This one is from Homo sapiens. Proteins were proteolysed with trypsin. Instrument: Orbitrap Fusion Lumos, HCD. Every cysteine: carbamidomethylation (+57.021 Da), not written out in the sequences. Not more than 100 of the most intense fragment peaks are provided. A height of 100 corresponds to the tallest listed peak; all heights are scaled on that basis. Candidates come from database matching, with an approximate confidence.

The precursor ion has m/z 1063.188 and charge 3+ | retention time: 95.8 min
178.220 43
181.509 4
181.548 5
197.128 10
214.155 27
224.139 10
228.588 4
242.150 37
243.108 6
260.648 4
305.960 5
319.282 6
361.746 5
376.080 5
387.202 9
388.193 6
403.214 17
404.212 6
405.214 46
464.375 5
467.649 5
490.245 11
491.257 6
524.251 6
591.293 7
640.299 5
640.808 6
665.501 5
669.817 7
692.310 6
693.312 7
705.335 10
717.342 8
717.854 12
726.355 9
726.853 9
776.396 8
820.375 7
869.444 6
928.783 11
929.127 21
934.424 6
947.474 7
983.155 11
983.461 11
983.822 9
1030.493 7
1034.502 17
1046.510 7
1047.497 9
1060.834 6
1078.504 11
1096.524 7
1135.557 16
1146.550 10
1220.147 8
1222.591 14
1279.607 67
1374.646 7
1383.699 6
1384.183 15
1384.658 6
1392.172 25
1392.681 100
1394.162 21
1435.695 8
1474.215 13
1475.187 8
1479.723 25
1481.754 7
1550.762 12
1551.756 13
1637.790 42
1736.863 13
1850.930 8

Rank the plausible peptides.
QLYPSCSFIQNLVSASLGSTSK(+114.04)NTSPMR (0.99)

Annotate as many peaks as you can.
403.214 (y3+), 490.245 (y4+), 591.293 (y5+), 705.335 (y6+), 947.474 (y7+), 1034.502 (y8+), 1135.557 (y9+), 1222.591 (y10+), 1279.607 (y11+), 640.299 (y11++), 1392.681 (y12+), 1479.723 (y13+), 1736.863 (y16+), 1046.510 (y19++), 1392.172 (y25++), 242.150 (b2+), 405.214 (b3+), 1096.524 (b9+), 1550.762 (b13+), 1637.790 (b14+), 224.139 (b2-H2O+), 387.202 (b3-H2O+), 388.193 (b3-NH3+), 1078.504 (b9-H2O+), 1384.183 (b25-H2O++), 1384.658 (b25-NH3++), 214.155 (a2+), 243.108 (internal QN), 692.310 (internal PSCSFI), 1551.756 (b13+ 13C)

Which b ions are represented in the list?
b2, b3, b9, b13 and b14.

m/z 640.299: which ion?
m/z 640.299, ion y11++, the last 11 residues (GSTSKNTSPMR), charge 2+.